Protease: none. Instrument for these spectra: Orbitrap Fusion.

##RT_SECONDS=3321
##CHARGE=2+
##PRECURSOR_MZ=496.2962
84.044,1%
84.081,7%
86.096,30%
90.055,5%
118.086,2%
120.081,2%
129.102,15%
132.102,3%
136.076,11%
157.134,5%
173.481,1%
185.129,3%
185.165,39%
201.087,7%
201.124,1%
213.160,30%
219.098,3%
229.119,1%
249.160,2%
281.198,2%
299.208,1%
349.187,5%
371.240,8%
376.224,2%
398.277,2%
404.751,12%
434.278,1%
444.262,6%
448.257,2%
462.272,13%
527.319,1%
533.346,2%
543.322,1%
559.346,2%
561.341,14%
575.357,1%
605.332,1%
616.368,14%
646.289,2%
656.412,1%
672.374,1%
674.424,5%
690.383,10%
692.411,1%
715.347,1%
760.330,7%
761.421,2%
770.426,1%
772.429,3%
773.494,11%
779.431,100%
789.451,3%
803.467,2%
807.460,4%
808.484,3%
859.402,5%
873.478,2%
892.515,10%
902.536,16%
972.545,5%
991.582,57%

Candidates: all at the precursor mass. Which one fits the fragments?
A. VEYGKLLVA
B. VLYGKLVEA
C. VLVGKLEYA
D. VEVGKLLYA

VLYGKLVEA, option B. Matched b and y fragment ions: 6 for A, 12 for B, 5 for C and 4 for D.

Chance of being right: 0.99
Peak assignments: 84.044 = imm(E-H2O), 84.081 = imm(K-NH3), 86.096 = imm(L/I), 90.055 = y1+, 136.076 = imm(Y), 185.165 = a2+, 201.087 = y2-H2O+, 201.124 = int. VE-CO, 213.160 = b2+, 219.098 = y2+, 229.119 = int. VE, 299.208 = int. GKL, 349.187 = int. YGK, 376.224 = b3+, 398.277 = int. GKLV, 462.272 = int. LYGK, 533.346 = a5+, 559.346 = y5+, 561.341 = b5+, 616.368 = y6+, 656.412 = b6-H2O+, 674.424 = b6+, 761.421 = y7-H2O+, 773.494 = b7+, 779.431 = y7+, 892.515 = y8+, 902.536 = b8+, 991.582 = precursor+